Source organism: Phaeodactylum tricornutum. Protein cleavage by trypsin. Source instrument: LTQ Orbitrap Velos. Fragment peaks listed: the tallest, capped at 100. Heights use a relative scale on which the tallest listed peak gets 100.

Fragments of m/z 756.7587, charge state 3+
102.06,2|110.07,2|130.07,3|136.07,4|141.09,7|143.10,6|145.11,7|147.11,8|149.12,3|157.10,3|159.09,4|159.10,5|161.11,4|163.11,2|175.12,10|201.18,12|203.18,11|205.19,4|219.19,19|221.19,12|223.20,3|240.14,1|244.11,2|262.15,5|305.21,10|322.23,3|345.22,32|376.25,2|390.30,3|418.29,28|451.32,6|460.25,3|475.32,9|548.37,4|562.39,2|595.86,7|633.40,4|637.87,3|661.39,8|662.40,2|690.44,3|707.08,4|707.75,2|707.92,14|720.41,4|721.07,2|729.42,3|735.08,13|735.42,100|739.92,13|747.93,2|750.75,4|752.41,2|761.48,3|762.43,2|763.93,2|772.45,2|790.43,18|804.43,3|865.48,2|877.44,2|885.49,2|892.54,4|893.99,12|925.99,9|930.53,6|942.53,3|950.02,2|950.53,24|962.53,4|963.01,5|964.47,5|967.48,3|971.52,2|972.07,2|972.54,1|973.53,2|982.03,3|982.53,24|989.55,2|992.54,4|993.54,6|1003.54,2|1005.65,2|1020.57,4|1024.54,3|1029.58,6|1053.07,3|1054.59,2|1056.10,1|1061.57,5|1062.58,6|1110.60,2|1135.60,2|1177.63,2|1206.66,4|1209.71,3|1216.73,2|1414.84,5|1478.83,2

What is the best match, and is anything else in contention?
(itraq8)-LGWEPTM(ox)QIK(itraq8)DGLR
Reliability: 99%

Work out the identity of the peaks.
{"102.06": "immonium E", "159.09": "immonium W", "175.12": "y1", "345.22": "y3", "390.30": "a1", "418.29": "b1", "460.25": "y4", "475.32": "b2", "633.40": "a3", "661.39": "b3", "707.92": "y10-CH4SO++", "735.42": "parent-CH4SO+++", "739.92": "y10++", "750.75": "parent-H2O+++", "772.45": "y11-CH4SO++", "790.43": "b4", "804.43": "y11++", "892.54": "y5", "893.99": "y13-CH4SO++", "925.99": "y13++", "962.53": "b11++", "982.03": "b12-H2O++", "982.53": "b12-NH3++", "1005.65": "y6", "1135.60": "b7", "1216.73": "y8-CH4SO", "1478.83": "y10"}

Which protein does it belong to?
NAD-dependent epimerase/dehydratase domain-containing protein (PTTT1_LOCUS29762, A0A8J9TFB8), residues 303 to 316.

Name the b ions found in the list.
b1, b2, b3, b4, b7 and b11.

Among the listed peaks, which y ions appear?
y1, y3, y4, y5, y6, y10, y11 and y13.

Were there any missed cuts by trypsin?
n = 1; after K10.